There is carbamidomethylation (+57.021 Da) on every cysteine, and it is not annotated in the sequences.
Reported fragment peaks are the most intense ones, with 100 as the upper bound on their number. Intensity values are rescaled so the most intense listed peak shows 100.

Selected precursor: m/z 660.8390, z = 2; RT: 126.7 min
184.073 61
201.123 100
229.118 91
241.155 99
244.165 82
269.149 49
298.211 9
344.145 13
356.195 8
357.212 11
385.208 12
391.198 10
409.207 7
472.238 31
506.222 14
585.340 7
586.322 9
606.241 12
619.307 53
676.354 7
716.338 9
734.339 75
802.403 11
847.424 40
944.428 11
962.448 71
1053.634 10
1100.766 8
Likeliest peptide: DLKDFDLDINL
Confidence in the match: confident
Molecular formula: C59H93N13O21
Precursor mass error: +1.9 ppm
Explained intensity: 57%
Bonds covered: 7 of 10
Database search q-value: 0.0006
Peak annotations: a2 201.12, b2 229.12, DLD internal 344.15, b3 357.21, KDF internal 391.20, b4 472.24, KDFD internal 506.22, b5 619.31, b6 734.34, b7 847.42, b8-H2O 944.43, b8 962.45

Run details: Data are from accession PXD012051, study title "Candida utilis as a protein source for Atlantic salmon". Sample origin: Salmo salar. Sample details: material: blood plasma. Proteins were cut into peptides with trypsin. Which instrument? Q Exactive.